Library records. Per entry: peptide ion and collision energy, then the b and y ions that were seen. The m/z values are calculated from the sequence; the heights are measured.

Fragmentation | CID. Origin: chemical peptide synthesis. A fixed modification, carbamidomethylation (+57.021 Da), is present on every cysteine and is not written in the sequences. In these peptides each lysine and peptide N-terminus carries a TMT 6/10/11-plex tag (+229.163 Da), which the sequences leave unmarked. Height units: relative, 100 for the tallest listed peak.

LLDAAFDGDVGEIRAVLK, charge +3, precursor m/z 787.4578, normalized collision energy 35
343.254	5	b(1)
376.276	7	y(1)
456.338	3	b(2)
464.829	25	y(6)++
489.360	4	y(2)
529.350	3	y(7)++
557.861	1	y(8)++
571.365	27	b(3)
588.428	2	y(3)
607.395	100	y(9)++
642.402	4	b(4)
659.465	6	y(4)
693.419	56	y(11)++
713.440	9	b(5)
750.933	14	y(12)++
815.566	1	y(5)
824.467	7	y(13)++
851.454	3	b(14)++
859.986	3	y(14)++
860.508	9	b(6)
886.973	2	b(15)++
895.504	24	y(15)++
936.507	2	b(16)++
953.018	8	y(16)++
975.535	26	b(7)
993.049	4	b(17)++
1009.560	12	y(17)++
1057.693	3	y(7)
1114.715	1	y(8)
1147.583	20	b(9)
1213.783	1	y(9)
1246.652	2	b(10)
1385.831	1	y(11)
1432.716	4	b(12)

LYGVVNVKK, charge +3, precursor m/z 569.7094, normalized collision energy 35
343.254	24	b(1)
367.270	11	y(2)++
376.276	32	y(1)
416.805	14	y(3)++
473.826	25	y(4)++
506.318	15	b(2)
523.360	23	y(5)++
563.339	32	b(3)
572.895	2	y(6)++
601.405	27	y(7)++
662.407	16	b(4)
666.426	16	b(8)++
682.937	100	y(8)++
733.534	11	y(2)
761.476	14	b(5)
832.602	3	y(3)
875.519	6	b(6)
946.645	7	y(4)
974.587	3	b(7)
1045.713	5	y(5)

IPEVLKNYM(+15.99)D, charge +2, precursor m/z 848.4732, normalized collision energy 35
343.254	57	b(1)
440.307	4	b(2)
444.144	3	y(3)
458.226	4	y(5)++
514.768	3	y(6)++
558.186	7	y(4)
564.302	3	y(7)++
569.350	22	b(3)
569.884	11	b(6)++
626.905	12	b(7)++
628.823	7	y(8)++
668.418	32	b(4)
677.350	23	y(9)++
708.437	30	b(8)++
781.502	100	b(5)
915.444	7	y(5)
1028.528	9	y(6)
1127.597	9	y(7)
1138.760	5	b(6)
1252.803	2	b(7)
1256.639	2	y(8)
1353.692	92	y(9)

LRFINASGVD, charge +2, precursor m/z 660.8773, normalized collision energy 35
343.254	8	b(1)
377.167	1	y(4)
437.279	5	b(5)++
448.204	1	y(5)
472.798	4	b(6)++
489.754	1	y(9)++
499.355	6	b(2)
516.314	10	b(7)++
544.824	100	b(8)++
562.247	1	y(6)
594.359	85	b(9)++
646.424	7	b(3)
759.508	5	b(4)
822.399	1	y(8)
873.551	5	b(5)
944.588	5	b(6)
978.500	3	y(9)
1031.620	5	b(7)
1088.641	23	b(8)

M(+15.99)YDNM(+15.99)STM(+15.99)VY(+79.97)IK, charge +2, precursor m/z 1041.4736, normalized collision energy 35
376.276	13	y(1)
377.206	4	b(1)
489.360	5	y(2)
540.269	2	b(2)
655.296	25	b(3)
732.389	9	y(3)
769.339	3	b(4)
831.458	5	y(4)
916.374	4	b(5)
978.493	100	y(5)
1003.406	3	b(6)
1079.541	3	y(6)
1104.454	3	b(7)
1166.573	5	y(7)
1251.489	2	b(8)
1313.608	2	y(8)
1350.558	3	b(9)
1427.651	17	y(9)
1542.678	2	y(10)
1593.587	1	b(10)
1705.742	2	y(11)
1706.672	7	b(11)

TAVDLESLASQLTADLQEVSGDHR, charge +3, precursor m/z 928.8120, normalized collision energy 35
312.178	39	y(2)
331.218	3	b(1)
400.188	3	y(7)++
402.255	9	b(2)
427.205	3	y(3)
464.218	35	y(8)++
484.226	17	y(4)
501.323	14	b(3)
520.760	100	y(9)++
571.258	49	y(5)
578.273	9	y(10)++
616.350	64	b(4)
664.315	17	y(12)++
670.327	38	y(6)
720.857	25	y(13)++
729.434	89	b(5)
784.887	8	y(14)++
799.369	43	y(7)
858.477	49	b(6)
863.921	29	y(16)++
920.463	9	y(17)++
945.509	36	b(7)
963.979	3	y(18)++
1028.501	5	y(19)++
1040.512	51	y(9)
1058.593	60	b(8)
1085.043	3	y(20)++
1129.630	68	b(9)
1142.556	8	y(21)++
1155.539	45	y(10)
1192.090	5	y(22)++
1216.662	19	b(10)
1226.576	37	y(11)
1227.609	33	y(23)++
1305.658	26	b(23)++
1327.624	59	y(12)
1344.721	20	b(11)
1440.708	19	y(13)
1457.805	19	b(12)
1558.853	9	b(13)
1568.766	4	y(14)
1629.890	6	b(14)
1655.798	7	y(15)
1726.835	1	y(16)
1744.917	14	b(15)
1839.920	2	y(17)
1858.001	4	b(16)
1986.059	1	b(17)

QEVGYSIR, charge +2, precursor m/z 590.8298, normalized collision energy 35
175.119	17	y(1)
269.653	3	y(4)++
288.203	6	y(2)
298.164	2	y(5)++
358.229	37	b(1)
375.235	13	y(3)
412.219	2	y(7)++
487.271	100	b(2)
538.298	10	y(4)
586.340	3	b(3)
595.320	8	y(5)
643.361	28	b(4)
694.388	72	y(6)
806.425	45	b(5)
823.431	49	y(7)
893.457	56	b(6)
1006.541	33	b(7)

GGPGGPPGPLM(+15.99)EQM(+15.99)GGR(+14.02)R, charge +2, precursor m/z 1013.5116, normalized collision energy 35
344.213	9	b(2)
345.236	1	y(2)
441.266	7	b(3)
459.279	8	y(4)
498.287	14	b(4)
555.309	53	b(5)
562.271	1	y(9)++
606.314	4	y(5)
610.797	4	y(10)++
639.308	2	y(11)++
652.362	17	b(6)
734.373	64	y(6)
736.361	14	y(13)++
749.414	1	b(7)
764.872	21	y(14)++
806.436	26	b(8)
841.909	41	y(16)++
863.415	15	y(7)
870.419	17	y(17)++
903.489	100	b(9)
926.456	57	b(17)++
1016.573	6	b(10)
1123.535	2	y(9)
1163.608	13	b(11)
1220.587	8	y(10)
1277.609	4	y(11)
1292.651	97	b(12)
1374.662	2	y(12)
1420.709	10	b(13)
1471.714	8	y(13)
1528.736	4	y(14)
1624.766	3	b(15)
1681.788	2	b(16)
1739.832	3	y(17)
1851.904	19	b(17)

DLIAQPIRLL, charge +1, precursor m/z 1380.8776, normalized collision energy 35
458.281	2	b(2)
571.365	4	b(3)
611.424	2	y(5)
642.402	4	b(4)
739.482	1	y(6)
770.461	12	b(5)
810.520	1	y(7)
923.604	4	y(8)
980.598	2	b(7)
1036.688	100	y(9)
1136.699	7	b(8)
1249.783	5	b(9)

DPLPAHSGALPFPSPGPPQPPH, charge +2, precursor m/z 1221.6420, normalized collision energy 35
345.197	3	b(1)
350.182	6	y(3)
442.250	1	b(2)
478.241	1	y(4)
555.334	14	b(3)
575.294	1	y(5)
643.359	2	b(11)++
652.387	1	b(4)
672.346	25	y(6)
716.893	2	b(12)++
723.424	6	b(5)
729.368	5	y(7)
808.935	3	b(14)++
826.421	59	y(8)
860.483	15	b(6)
885.972	2	b(16)++
895.952	3	y(18)++
913.453	4	y(9)
934.499	3	b(17)++
944.479	21	y(19)++
947.515	10	b(7)
1001.021	6	y(20)++
1004.536	3	b(8)
1010.505	42	y(10)
1047.055	29	b(19)++
1049.547	100	y(21)++
1075.573	23	b(9)
1095.581	7	b(20)++
1144.107	13	b(21)++
1157.574	8	y(11)
1188.657	76	b(10)
1254.627	89	y(12)
1285.710	3	b(11)
1367.711	15	y(13)
1432.779	37	b(12)
1438.748	4	y(14)
1495.769	15	y(15)
1529.831	1	b(13)
1582.801	17	y(16)
1616.863	17	b(14)
1713.916	1	b(15)
1719.860	6	y(17)
1770.938	10	b(16)
1790.897	2	y(18)
1867.990	2	b(17)
1887.950	16	y(19)

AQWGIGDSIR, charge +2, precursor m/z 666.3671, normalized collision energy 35
288.203	2	y(2)
301.207	12	b(1)
375.235	85	y(3)
429.266	21	b(2)
490.262	2	y(4)
547.283	8	y(5)
615.345	15	b(3)
660.367	2	y(6)
672.367	16	b(4)
717.389	18	y(7)
785.451	23	b(5)
842.472	7	b(6)
903.468	20	y(8)
957.499	100	b(7)
1031.527	14	y(9)
1044.531	15	b(8)
1157.615	11	b(9)

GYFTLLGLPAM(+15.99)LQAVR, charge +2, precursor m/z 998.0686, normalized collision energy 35
450.255	14	b(2)
586.367	5	y(5)
597.323	19	b(3)
698.371	38	b(4)
773.445	5	y(14)++
811.455	67	b(5)
854.976	5	y(15)++
901.492	76	y(8)
924.539	95	b(6)
981.561	62	b(7)
1014.576	14	y(9)
1071.598	52	y(10)
1094.645	100	b(8)
1184.682	24	y(11)
1297.766	10	y(12)
1398.814	10	y(13)
1545.882	5	y(14)

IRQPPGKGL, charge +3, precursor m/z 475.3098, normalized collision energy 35
189.123	2	y(2)
250.181	63	b(2)++
314.211	65	b(3)++
343.254	19	b(1)
350.731	33	y(5)++
362.737	7	b(4)++
399.258	100	y(6)++
411.263	6	b(5)++
439.774	3	b(6)++
463.287	1	y(7)++
499.355	31	b(2)
541.338	11	y(8)++
546.381	9	y(3)
603.403	34	y(4)
618.403	3	b(7)++
627.414	19	b(3)
700.456	53	y(5)
797.508	54	y(6)
878.541	1	b(6)
925.567	2	y(7)